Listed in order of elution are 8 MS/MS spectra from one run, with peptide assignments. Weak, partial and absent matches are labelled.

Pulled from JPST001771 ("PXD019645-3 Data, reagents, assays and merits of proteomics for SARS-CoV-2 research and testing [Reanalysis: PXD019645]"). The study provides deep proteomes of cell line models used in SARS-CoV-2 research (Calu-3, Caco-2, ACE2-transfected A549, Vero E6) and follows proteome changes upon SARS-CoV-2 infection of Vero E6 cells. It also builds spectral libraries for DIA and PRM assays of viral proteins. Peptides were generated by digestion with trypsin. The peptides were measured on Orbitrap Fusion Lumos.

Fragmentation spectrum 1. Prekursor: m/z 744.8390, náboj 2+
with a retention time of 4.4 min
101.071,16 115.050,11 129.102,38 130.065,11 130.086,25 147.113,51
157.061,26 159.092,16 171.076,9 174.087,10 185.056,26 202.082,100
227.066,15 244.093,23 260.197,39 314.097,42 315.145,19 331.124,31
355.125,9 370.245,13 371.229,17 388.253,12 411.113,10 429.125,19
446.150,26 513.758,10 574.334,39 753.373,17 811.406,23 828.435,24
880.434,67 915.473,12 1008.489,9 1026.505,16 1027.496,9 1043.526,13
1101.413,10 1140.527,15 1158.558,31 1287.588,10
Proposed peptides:
1) SNMEIDM[+15.9949]TYQLK, 0.70
2) SNEMIDM[+15.9949]TYQLK, 0.20
The peaks leave doubt about the order of one residue pair.
Peaks accounted for (first sequence): 101.071: Q immonium, 129.102: y1-H2O, 130.086: y1-NH3, 147.113: y1, 174.087: a2, 185.056: b2-NH3, 202.082: b2, 260.197: y2, 370.245: y3-H2O, 371.229: y3-NH3, 388.253: y3, 1027.496: y8, 1101.413: b9, 1287.588: y10

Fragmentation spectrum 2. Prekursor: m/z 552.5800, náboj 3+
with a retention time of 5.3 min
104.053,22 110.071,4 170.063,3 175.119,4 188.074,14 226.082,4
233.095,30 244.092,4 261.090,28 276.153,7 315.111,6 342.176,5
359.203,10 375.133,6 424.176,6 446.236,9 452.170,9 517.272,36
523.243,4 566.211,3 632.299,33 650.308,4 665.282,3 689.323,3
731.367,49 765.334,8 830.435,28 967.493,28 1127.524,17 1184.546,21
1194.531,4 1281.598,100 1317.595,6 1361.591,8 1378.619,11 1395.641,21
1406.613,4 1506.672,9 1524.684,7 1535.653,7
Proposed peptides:
1) MENPGC[+57.0215]HVVDASPSR, 0.99
Peaks accounted for: 104.053: M immonium, 110.071: H immonium, 175.119: y1, 226.082: internal EN-H2O, 233.095: a2, 244.092: internal EN, 261.090: b2, 315.111: internal PGC[+57.0215], 342.176: y3-NH3, 359.203: y3, 375.133: b3, 446.236: y4, 452.170: internal PGC[+57.0215]H, 517.272: y5, 632.299: y6, 650.308: internal PGC[+57.0215]HVV, 689.323: y13-H2O 2+, 731.367: y7, 830.435: y8, 967.493: y9, 1127.524: y10, 1184.546: y11, 1281.598: y12, 1378.619: y13-NH3, 1395.641: y13, 1506.672: y14-H2O, 1524.684: y14

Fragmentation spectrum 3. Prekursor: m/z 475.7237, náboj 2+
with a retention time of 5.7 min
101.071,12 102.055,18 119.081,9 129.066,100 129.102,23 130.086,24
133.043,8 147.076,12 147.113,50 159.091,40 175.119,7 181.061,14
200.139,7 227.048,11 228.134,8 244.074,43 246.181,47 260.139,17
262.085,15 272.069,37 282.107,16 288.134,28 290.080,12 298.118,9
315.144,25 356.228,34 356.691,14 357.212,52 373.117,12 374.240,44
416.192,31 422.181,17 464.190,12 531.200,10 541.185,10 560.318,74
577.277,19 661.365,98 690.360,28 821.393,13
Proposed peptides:
1) EC[+57.0215]TWQVK, 0.99
Peaks accounted for: 101.071: Q immonium, 102.055: a1, 129.102: y1-H2O, 130.086: y1-NH3, 133.043: C(cam) immonium, 147.113: y1, 159.091: W immonium, 200.139: internal QV-CO, 228.134: internal QV, 246.181: y2, 260.139: internal TW-CO, 262.085: a2, 272.069: b2-H2O, 288.134: internal TW, 290.080: b2, 315.144: internal WQ, 356.228: y3-H2O, 357.212: y3-NH3, 373.117: b3-H2O, 374.240: y3, 416.192: internal TWQ, 560.318: y4, 661.365: y5, 821.393: y6

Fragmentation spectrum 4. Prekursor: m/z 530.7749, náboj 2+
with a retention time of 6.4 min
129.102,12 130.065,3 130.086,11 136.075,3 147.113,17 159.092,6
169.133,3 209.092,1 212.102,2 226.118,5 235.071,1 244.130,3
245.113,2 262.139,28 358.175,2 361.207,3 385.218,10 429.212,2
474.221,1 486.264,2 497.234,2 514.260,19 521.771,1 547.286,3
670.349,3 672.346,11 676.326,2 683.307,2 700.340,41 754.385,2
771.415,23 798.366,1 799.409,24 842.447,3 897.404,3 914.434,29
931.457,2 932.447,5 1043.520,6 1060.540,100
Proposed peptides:
1) RLDEWVDK, 0.99
Peaks accounted for: 129.102: y1-H2O, 130.086: y1-NH3, 147.113: y1, 159.092: W immonium, 244.130: y2-H2O, 245.113: y2-NH3, 262.139: y2, 361.207: y3, 385.218: b3, 486.264: a4, 497.234: b4-NH3, 514.260: b4, 521.771: precursor-H2O 2+, 547.286: y4, 672.346: a5, 676.326: y5, 683.307: b5-NH3, 700.340: b5, 771.415: a6, 799.409: b6, 897.404: b7-NH3, 914.434: b7, 1060.540: precursor

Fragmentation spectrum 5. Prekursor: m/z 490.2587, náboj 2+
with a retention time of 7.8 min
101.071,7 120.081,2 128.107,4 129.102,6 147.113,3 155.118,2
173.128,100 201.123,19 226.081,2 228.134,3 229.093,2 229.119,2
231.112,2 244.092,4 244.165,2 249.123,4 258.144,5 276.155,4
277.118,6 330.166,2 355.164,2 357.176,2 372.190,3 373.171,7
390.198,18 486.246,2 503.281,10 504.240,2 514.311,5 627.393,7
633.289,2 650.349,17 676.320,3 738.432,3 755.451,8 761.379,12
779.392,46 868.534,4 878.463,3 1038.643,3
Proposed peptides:
1) TVEFLNEK, 0.99
Peaks accounted for: 120.081: F immonium, 129.102: y1-H2O, 147.113: y1, 173.128: a2, 201.123: b2, 226.081: internal NE-H2O, 228.134: internal LN, 229.119: internal VE, 244.092: internal NE, 249.123: internal EF-CO, 258.144: y2-H2O, 276.155: y2, 277.118: internal EF, 330.166: b3, 357.176: internal LNE, 372.190: y3-H2O, 373.171: y3-NH3, 390.198: y3, 503.281: y4, 650.349: y5, 761.379: y6-H2O, 779.392: y6, 878.463: y7

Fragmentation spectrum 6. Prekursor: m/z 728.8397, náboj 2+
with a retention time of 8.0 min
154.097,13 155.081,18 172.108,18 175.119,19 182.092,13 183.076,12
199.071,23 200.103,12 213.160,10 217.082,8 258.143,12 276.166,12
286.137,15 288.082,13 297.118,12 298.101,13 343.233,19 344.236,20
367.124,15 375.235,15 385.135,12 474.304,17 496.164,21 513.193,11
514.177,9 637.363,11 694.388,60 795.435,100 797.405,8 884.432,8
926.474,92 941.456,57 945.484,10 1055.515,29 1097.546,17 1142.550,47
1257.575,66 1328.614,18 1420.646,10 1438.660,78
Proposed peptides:
1) QADSEMTGYVVTR, 0.99
Peaks accounted for: 172.108: a2, 175.119: y1, 182.092: b2-H2O, 183.076: b2-NH3, 199.071: internal SE-H2O, 200.103: b2, 217.082: internal SE, 276.166: y2, 297.118: b3-H2O, 298.101: b3-NH3, 375.235: y3, 385.135: b4-NH3, 474.304: y4, 513.193: b5-H2O, 514.177: b5-NH3, 637.363: y5, 694.388: y6, 795.435: y7, 926.474: y8, 1055.515: y9, 1142.550: y10, 1257.575: y11, 1328.614: y12

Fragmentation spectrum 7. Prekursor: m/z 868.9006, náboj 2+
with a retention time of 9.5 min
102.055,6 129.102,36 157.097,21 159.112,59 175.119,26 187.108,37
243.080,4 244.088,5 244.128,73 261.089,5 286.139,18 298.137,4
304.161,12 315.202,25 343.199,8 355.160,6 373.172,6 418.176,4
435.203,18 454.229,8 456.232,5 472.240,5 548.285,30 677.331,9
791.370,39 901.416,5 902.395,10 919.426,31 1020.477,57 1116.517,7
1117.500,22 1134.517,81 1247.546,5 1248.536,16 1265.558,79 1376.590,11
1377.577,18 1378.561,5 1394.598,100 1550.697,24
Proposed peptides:
1) SVGVEMNTQNELMER, 0.99
Peaks accounted for: 102.055: E immonium, 129.102: internal VG-CO, 157.097: internal VG, 159.112: a2, 175.119: y1, 187.108: b2, 243.080: internal EM-H2O, 244.128: b3, 261.089: internal EM, 286.139: internal GVE, 304.161: y2, 315.202: a4, 343.199: b4, 418.176: y3-NH3, 435.203: y3, 454.229: b5-H2O, 472.240: b5, 548.285: y4, 677.331: y5, 791.370: y6, 901.416: y7-H2O, 902.395: y7-NH3, 919.426: y7, 1020.477: y8, 1116.517: y9-H2O, 1117.500: y9-NH3, 1134.517: y9, 1247.546: y10-H2O, 1248.536: y10-NH3, 1265.558: y10, 1376.590: y11-H2O, 1377.577: y11-NH3, 1394.598: y11, 1550.697: y13

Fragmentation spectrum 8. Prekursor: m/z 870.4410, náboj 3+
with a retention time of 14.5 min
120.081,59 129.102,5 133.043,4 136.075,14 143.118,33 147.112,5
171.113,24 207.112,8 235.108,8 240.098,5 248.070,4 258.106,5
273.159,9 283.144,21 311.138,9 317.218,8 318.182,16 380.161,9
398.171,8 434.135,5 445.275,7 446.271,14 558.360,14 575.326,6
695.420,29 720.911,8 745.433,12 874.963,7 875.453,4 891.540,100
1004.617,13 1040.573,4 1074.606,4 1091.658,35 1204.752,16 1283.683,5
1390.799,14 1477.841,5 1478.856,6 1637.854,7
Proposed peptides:
1) AVFYSFEQC[+57.0215]SGELSLPVHLQGLK, 0.99
Peaks accounted for: 120.081: F immonium, 129.102: y1-H2O, 133.043: C(cam) immonium, 136.075: Y immonium, 143.118: a2, 147.112: y1, 171.113: b2, 207.112: internal SF-CO, 235.108: internal SF, 240.098: internal EQ-H2O, 248.070: internal C[+57.0215]S, 258.106: internal EQ, 283.144: internal FY-CO, 311.138: internal FY, 317.218: y3, 318.182: b3, 380.161: internal FYS-H2O, 398.171: internal FYS, 434.135: internal C[+57.0215]SGE, 445.275: y4, 446.271: y8 2+, 558.360: y5, 575.326: internal PVHLQ, 695.420: y6, 874.963: y16-NH3 2+, 891.540: y8, 1004.617: y9, 1091.658: y10, 1204.752: y11, 1390.799: y13, 1477.841: y14, 1478.856: y14 isotope, 1637.854: y15